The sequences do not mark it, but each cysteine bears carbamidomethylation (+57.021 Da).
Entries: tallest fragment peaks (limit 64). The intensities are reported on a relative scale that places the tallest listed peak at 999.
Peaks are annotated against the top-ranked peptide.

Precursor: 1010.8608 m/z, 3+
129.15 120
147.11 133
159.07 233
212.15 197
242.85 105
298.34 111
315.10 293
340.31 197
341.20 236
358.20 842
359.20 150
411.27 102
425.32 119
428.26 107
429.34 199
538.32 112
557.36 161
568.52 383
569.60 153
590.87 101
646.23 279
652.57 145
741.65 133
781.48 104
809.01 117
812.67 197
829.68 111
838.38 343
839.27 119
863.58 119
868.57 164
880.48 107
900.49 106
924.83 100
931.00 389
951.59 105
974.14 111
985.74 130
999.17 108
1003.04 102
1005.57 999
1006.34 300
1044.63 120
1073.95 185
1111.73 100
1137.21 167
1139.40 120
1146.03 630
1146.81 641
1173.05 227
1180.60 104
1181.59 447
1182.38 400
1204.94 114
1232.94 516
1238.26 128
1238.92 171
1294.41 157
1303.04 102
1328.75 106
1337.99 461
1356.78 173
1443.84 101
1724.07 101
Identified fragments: y3 at 358.20; y20^2+ at 1146.03; y21^2+ at 1181.59; y5 at 568.52; b7 or y15^2+ at 838.38; y3-17 at 341.20; Imm-W at 159.07; b3 at 429.34; y3-18 at 340.31; b14^2+ at 812.67; b11 at 1356.78; y23^3+ at 868.57; b4 at 557.36; y5 isotope at 569.60; y3 isotope at 359.20; b6 at 741.65; y1 at 147.11; b17-18^2+ at 985.74; b20^2+ at 1139.40; y1-18 at 129.15; y10 at 1180.60; b3-18 at 411.27; y10^2+ at 590.87
ID: ELWQLAPNKFEPGLVQHTMGWPLPNK
Match confidence: 99%
Formula: C142H212N36O36S | Theoretical neutral mass: 3029.5586 Da | Precursor error: +0.7 ppm | Intensity explained: 40% | Bonds covered: 11 of 25 | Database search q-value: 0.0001 | Measured neutral mass: 3029.561 Da

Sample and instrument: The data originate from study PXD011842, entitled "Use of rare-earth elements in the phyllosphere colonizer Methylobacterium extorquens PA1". Species sampled: Methylorubrum extorquens PA1. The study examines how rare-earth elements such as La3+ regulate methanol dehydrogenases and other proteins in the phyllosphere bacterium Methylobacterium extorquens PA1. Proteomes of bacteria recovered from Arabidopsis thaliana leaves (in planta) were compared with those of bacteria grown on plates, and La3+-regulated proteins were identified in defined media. Protease: trypsin. For these measurements the instrument was Orbitrap Fusion and fragmentation was done by HCD. Fragment tolerance: 0.5 m/z.